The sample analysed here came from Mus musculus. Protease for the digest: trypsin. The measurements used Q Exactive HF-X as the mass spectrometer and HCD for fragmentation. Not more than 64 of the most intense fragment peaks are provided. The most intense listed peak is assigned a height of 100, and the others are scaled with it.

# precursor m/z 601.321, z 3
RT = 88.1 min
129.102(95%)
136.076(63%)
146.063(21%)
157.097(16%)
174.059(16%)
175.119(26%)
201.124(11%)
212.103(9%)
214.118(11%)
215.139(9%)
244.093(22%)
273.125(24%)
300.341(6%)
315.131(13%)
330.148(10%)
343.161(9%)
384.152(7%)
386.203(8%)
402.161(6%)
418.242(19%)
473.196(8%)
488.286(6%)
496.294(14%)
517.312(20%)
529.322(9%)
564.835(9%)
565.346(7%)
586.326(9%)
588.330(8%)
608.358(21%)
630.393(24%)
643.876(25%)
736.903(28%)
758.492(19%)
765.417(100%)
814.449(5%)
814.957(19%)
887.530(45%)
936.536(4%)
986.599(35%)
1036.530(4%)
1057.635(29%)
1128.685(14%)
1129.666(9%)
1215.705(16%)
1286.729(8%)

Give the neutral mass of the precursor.
Take the m/z, subtract 1.00728, multiply what remains by 3, and you get 1800.941 Da.

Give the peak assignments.
y1 175.119 | y4 418.242 | y5 517.312 | y6 630.393 | y7 758.492 | y8 887.530 | y9 986.599 | y10 1057.635 | y10++ 529.322 | y11 1128.685 | y11++ 564.835 | y12 1215.705 | y12++ 608.358 | y13 1286.729 | y13++ 643.876 | y15++ 736.903 | y16++ 765.417 | y17++ 814.957 | b1 174.059 | b2 273.125 | b3 330.148 | a1 146.063 | internal VG-CO 129.102 | internal VG 157.097 | internal VGG 214.118 | internal GGE 244.093 | internal GGEA 315.131 | internal VGGE 343.161

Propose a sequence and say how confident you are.
[Acetyl]-MVGGEASAAVEKLVSGVR, 99%

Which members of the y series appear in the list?
y1, y4, y5, y6, y7, y8, y9, y10, y11, y12, y13, y15, y16 and y17.

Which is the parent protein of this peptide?
CDKN2AIP N-terminal-like protein (Cdkn2aipnl, Q9D211), residues 1 to 18.